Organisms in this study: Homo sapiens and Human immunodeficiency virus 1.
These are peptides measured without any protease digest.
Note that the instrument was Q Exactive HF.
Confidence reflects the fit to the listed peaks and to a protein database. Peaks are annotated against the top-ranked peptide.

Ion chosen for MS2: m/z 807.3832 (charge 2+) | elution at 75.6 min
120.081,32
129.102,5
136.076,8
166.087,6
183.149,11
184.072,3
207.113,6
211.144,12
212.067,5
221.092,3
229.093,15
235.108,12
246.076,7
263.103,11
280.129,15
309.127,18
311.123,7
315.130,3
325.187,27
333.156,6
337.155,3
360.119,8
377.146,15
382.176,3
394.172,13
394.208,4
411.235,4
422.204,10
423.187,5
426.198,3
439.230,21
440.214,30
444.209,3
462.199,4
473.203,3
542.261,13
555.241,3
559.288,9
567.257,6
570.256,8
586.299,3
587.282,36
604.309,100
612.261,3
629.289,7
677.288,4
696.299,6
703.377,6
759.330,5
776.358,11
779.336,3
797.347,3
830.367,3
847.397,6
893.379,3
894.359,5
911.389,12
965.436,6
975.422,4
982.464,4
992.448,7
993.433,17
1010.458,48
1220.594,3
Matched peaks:
604.309  y5
1010.458  b9
587.282  y5-NH3
120.081  immonium F
325.187  PLN internal
439.230  PLNN internal
993.433  b9-NH3
229.093  NN internal
280.129  y2
377.146  y3-NH3
394.172  y3
235.108  b2
911.389  b8
211.144  PL internal
183.149  PL-CO internal
263.103  y2-NH3
136.076  immonium Y
992.448  b9-H2O
696.299  b6
166.087  y1
333.156  FGQ internal
207.113  a2
703.377  y6
567.257  b5
894.359  b8-NH3
462.199  FGQE internal
982.464  a9
382.176  b3
444.209  ETNV internal
473.203  QETN internal
779.336  b7-H2O
797.347  b7
1220.594  b11
893.379  b8-H2O
315.130  GQE internal
Sequences that fit: {"YAFGQETNVPLNNF": "confident"}
Monoisotopic mass: 1612.7522 Da
Bond coverage: 10 of 13
Protein: NADH dehydrogenase [ubiquinone] 1 alpha subcomplex subunit 2 (NDUFA2, O43678)
Location: 69-82
Precursor neutral mass: 1612.752 Da
Order not shown by the fragments: Y1-A2, G4-Q5, P10-L11